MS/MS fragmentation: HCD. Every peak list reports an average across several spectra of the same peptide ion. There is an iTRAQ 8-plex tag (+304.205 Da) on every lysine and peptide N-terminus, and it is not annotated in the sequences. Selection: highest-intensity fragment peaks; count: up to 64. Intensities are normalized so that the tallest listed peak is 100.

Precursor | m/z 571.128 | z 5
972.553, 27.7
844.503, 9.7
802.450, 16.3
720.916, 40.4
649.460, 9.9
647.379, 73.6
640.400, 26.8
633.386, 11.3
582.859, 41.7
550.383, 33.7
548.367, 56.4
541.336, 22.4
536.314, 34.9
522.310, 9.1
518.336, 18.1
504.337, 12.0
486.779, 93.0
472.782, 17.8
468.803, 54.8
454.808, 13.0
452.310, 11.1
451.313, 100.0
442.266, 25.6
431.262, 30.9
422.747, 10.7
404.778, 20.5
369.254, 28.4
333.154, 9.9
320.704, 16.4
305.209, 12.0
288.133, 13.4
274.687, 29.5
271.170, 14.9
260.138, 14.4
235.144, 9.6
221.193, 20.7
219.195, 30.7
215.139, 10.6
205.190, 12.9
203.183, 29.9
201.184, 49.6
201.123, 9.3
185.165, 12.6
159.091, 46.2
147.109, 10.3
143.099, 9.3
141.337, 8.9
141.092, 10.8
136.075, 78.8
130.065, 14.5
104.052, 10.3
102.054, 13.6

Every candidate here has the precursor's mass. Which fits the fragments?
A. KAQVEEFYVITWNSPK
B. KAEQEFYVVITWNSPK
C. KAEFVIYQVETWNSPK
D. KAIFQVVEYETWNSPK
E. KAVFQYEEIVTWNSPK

Best fit: A

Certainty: 99%
Ion assignments: imm E 102.054 | imm Y 136.075 | imm W 159.091 | int. IT 215.139 | int. TW-CO 260.138 | y2^2 274.687 | int. TW 288.133 | tag ion 305.209 | b1^2 369.254 | b2^2 404.778 | y1 451.313 | y1 isotope 452.310 | b3^2 468.803 | b4^2 518.336 | y2 548.367 | b5^2 582.859 | b6^2 647.379 | b7^2 720.916 | b8^2 802.450